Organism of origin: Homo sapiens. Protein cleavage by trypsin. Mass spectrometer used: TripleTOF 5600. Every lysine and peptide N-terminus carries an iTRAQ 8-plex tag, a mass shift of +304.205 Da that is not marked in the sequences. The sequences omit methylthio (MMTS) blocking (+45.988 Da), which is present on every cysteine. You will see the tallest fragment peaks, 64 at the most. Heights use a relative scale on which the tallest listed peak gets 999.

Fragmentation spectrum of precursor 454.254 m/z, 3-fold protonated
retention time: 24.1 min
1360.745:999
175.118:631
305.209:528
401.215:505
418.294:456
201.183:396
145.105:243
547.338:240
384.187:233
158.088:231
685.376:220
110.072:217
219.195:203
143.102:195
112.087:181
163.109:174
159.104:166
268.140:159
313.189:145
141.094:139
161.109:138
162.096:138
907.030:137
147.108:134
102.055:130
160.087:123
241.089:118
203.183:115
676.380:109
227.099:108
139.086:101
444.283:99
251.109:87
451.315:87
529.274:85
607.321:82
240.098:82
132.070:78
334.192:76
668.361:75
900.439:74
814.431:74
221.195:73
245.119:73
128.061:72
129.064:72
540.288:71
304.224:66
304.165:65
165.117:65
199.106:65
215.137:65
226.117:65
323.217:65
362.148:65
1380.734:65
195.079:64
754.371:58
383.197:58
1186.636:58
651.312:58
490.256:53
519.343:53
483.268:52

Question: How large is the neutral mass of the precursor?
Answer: 1359.740 Da = 3 × (m/z − 1.00728).

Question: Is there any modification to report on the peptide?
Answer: None.

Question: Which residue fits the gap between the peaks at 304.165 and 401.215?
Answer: The match is proline (P): gap 97.050, residue mass 97.053.

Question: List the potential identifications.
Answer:
* LEEQRPER [99%]

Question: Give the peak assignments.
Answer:
- y1, 175.118
- y2, 304.165
- y3, 401.215
- y5, 685.376
- y6, 814.431
- b1, 418.294
- b2, 547.338
- b3, 676.380
- b7, 1186.636
- y3-H2O, 383.197
- y3-NH3, 384.187
- y4-NH3, 540.288
- y5-H2O++, 334.192
- a2, 519.343
- precursor, 1360.745
- immonium E, 102.055
- immonium R-NH3, 112.087

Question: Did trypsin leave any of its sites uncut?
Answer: No.

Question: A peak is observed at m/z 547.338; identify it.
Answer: mz=547.338; ion=b2; description=the first 2 residues (LE), charge 1+

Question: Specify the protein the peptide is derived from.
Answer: Translationally-controlled tumor protein (TPT1, P13693), residues 103 to 110 (shared; other genes: 1).